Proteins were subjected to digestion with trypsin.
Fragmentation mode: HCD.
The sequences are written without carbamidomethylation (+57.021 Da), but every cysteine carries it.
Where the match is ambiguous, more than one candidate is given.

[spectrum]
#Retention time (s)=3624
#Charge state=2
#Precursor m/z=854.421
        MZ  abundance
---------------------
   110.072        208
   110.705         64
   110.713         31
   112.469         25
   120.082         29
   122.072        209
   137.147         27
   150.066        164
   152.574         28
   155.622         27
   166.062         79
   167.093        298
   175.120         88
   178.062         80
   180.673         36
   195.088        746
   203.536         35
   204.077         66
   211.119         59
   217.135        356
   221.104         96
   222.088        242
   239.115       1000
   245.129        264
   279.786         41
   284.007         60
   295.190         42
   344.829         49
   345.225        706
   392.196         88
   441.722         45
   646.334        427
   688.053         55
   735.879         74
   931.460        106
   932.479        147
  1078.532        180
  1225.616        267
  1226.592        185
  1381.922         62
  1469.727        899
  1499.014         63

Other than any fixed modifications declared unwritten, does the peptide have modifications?
Negative.

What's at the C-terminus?
R (arginine).

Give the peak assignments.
{"110.072": "imm(H)", "120.082": "imm(F)", "175.120": "y1", "211.119": "a2", "217.135": "internal PF-CO", "221.104": "b2-H2O", "239.115": "b2", "245.129": "internal PF", "345.225": "y3", "392.196": "internal PFF", "646.334": "y5", "931.460": "y8", "1078.532": "y9", "1469.727": "y12"}

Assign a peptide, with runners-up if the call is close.
THPFFFGLDWDGLR, probability 99%

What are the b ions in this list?
b2.

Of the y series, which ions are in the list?
y1, y3, y5, y8, y9 and y12.